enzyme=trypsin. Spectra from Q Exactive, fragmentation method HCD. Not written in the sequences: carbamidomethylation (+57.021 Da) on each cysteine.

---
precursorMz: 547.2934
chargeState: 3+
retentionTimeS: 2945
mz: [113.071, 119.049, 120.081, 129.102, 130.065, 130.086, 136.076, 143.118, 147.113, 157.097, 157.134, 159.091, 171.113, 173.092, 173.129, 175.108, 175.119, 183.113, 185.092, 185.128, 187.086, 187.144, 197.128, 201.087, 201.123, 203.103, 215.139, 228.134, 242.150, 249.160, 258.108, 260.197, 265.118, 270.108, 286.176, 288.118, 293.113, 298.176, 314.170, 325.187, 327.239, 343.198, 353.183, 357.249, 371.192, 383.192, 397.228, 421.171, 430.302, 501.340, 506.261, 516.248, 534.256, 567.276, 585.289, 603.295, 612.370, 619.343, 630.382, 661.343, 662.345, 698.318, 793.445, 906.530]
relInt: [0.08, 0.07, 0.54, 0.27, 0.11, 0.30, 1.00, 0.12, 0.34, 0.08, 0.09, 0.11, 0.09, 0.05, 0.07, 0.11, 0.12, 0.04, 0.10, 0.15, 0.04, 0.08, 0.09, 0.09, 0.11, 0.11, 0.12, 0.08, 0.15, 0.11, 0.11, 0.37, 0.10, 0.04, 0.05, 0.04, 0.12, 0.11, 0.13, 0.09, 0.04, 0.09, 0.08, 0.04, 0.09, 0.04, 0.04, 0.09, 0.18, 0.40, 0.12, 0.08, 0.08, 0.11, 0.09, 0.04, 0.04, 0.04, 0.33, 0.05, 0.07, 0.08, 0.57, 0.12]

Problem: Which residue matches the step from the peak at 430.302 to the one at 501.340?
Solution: The distance between the peaks is 71.038, which fits the residue mass of alanine (A), 71.037.

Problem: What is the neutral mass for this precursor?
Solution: It comes to 1638.858 Da, via (m/z − 1.00728) × 3.

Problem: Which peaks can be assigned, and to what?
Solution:
y(1) +K	147.113
y(2) +I	260.197
y(3)++ +I	187.144
y(4) +G	430.302
y(5) +A	501.340
y(6) +E	630.382
b(2) +TT	203.103
b(6)	603.295
y(1)-H2O	129.102
y(1)-NH3	130.086
y(6)-H2O	612.370
b(2)-H2O	185.092
b(3)-H2O	298.176
b(6)-H2O	585.289
a(2)	175.108
internal-AGI	242.150
internal-EAG	258.108
internal-AES-H2O	270.108
internal-TLA	286.176
internal-AES	288.118
internal-LAE	314.170
internal-EAGI	371.192
Imm-F	120.081

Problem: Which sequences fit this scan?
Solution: TTLAESM[Oxidation]LFEAGIIK
Match confidence: 99%

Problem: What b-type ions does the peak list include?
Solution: b2 and b6.

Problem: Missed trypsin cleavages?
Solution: No.

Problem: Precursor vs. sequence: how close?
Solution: Theory gives m/z 547.2919; the error is then +2.7 ppm.

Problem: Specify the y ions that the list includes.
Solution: y1, y2, y3, y4, y5 and y6.